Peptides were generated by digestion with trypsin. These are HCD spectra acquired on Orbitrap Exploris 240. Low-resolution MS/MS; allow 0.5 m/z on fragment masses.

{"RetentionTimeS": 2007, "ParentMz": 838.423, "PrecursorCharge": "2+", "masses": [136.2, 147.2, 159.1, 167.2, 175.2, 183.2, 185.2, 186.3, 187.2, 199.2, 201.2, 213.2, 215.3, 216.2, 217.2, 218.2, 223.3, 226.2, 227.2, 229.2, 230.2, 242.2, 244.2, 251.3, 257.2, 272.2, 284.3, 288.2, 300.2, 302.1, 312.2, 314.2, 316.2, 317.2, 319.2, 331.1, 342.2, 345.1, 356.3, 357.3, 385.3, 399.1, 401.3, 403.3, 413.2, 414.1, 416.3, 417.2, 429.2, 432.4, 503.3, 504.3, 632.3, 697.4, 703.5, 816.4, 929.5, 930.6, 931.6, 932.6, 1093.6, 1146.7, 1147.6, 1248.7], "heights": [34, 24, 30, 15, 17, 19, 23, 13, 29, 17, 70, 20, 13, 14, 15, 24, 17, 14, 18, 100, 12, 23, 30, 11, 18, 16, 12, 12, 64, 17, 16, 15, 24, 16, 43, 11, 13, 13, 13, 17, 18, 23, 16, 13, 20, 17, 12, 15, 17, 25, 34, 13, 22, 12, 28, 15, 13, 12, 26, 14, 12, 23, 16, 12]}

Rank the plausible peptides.
IDAETSQDIAEAITAK [almost certain]

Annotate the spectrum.
147.2 y1, 218.2 y2, 319.2 y3, 432.4 y4, 503.3 y5, 632.3 y6, 703.5 y7, 816.4 y8, 931.6 y9, 1146.7 y11, 229.2 b2, 300.2 b3, 429.2 b4, 201.2 a2, 272.2 a3, 401.3 a4, 504.3 y5 13C, 932.6 y9 13C, 1147.6 y11 13C

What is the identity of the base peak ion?
m/z: 229.2 | Ion: b2 | Description: the first 2 residues (ID), charge 1+

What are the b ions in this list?
b2, b3 and b4.